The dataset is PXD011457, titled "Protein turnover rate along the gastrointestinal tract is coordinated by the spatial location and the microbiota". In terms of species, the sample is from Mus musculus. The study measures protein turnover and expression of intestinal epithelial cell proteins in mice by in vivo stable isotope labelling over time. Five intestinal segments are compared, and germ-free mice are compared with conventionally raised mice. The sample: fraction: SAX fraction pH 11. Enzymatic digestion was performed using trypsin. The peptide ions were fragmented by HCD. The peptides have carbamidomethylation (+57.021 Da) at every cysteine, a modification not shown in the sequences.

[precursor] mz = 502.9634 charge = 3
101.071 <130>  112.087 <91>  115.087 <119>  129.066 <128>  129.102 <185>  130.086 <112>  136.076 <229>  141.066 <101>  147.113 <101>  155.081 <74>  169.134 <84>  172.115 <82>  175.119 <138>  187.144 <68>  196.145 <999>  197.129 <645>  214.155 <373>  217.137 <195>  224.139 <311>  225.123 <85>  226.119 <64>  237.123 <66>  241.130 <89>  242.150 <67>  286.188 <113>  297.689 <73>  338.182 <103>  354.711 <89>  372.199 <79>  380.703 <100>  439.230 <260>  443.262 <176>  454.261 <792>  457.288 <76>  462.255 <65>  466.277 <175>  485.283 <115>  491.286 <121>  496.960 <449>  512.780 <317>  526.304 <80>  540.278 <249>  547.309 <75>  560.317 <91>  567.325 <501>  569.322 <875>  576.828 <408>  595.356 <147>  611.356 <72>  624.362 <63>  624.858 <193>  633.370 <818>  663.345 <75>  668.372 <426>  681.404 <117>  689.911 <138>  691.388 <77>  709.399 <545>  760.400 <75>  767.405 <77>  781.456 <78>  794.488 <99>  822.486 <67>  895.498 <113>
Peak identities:
m/z 147.113: y_1 +K
m/z 466.277: y_3 +YR
m/z 567.325: y_4 +T
m/z 668.372: y_5 +T
m/z 781.456: y_6 +L
m/z 895.498: y_7 +N
m/z 526.304: y_8 2+ +R
m/z 576.828: y_9 2+ +T
m/z 633.370: y_10 2+ +L
m/z 689.911: y_11 2+ +L
m/z 242.150: b_2 +QL
m/z 129.102: y_1-H2O
m/z 130.086: y_1-NH3
m/z 286.188: y_2-NH3
m/z 624.362: y_10-H2O 2+
m/z 624.858: y_10-NH3 2+
m/z 681.404: y_11-NH3 2+
m/z 224.139: b_2-H2O
m/z 225.123: b_2-NH3
m/z 595.356: b_5-NH3
m/z 297.689: b_5-H2O 2+
m/z 709.399: b_6-NH3
m/z 354.711: b_6-H2O 2+
m/z 822.486: b_7-NH3
m/z 101.071: a_1
m/z 214.155: a_2
m/z 496.960: prec-H2O 3+
m/z 372.199: internal TRN
m/z 485.283: internal LTRN
m/z 112.087: immonium R-NH3
m/z 136.076: immonium Y
Candidate: QLLTRNLTTYRK
Estimated probability: 99%
Mass error: +0.4 ppm; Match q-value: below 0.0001; Source protein: Coronin-2A (Coro2a, Q8C0P5); Taxon: Mus musculus; Neutral mass: 1505.868 Da